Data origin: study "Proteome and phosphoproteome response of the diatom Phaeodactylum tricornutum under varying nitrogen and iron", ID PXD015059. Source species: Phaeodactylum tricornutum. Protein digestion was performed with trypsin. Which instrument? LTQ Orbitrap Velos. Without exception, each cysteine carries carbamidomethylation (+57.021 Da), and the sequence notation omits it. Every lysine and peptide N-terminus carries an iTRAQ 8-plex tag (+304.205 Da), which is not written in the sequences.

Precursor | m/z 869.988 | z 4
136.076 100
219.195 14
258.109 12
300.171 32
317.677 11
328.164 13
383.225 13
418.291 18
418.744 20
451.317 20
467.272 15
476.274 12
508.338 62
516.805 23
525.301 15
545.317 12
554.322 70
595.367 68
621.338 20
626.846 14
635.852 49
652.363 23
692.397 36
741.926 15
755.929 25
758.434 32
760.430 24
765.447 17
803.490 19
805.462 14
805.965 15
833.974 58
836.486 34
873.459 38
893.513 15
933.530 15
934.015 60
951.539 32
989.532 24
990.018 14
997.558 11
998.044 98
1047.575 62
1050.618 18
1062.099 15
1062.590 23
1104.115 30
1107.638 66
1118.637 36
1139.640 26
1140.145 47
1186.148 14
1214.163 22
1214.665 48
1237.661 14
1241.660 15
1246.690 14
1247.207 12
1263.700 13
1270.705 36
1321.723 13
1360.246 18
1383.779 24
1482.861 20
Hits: {"ISM(diox)LAVVGYLVQEAGVRLPGTIDYSGK": "90%"}
Modifications: dioxidation on M3
Elemental formula: C142[13C]14H258N38[15N]2O46S
Matched intensity: 62%
Backbone bonds with an ion: 18 of 26
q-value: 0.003
Neutral mass: 3475.923 Da
Order taken from the database: S2-V6, E13-A14, P19-I22
Interpreted peaks:
imm. Y 136.076
y16^2 998.044
y3 595.367
b8 1107.638
y17^2 1047.575
y2 508.338
y15^2 934.015
y13^2 833.974
y20^2 isotope 1214.665
y5 873.459
b9 1270.705
b18^2 1118.637
b6 951.539
y4 758.434
y18^2 1104.115
y11^2 755.929
b10 1383.779
y16-NH3^2 989.532
y20^2 1214.163
y9^2 621.338
b11 1482.861
y1 451.317
b1 418.291
b23^2 1360.246
b7 1050.618
y9 1241.660
b6-H2O 933.530
y12^2 isotope 805.965
b17^2 1062.099
y12^2 805.462
y21^2 1263.700
int QE 258.109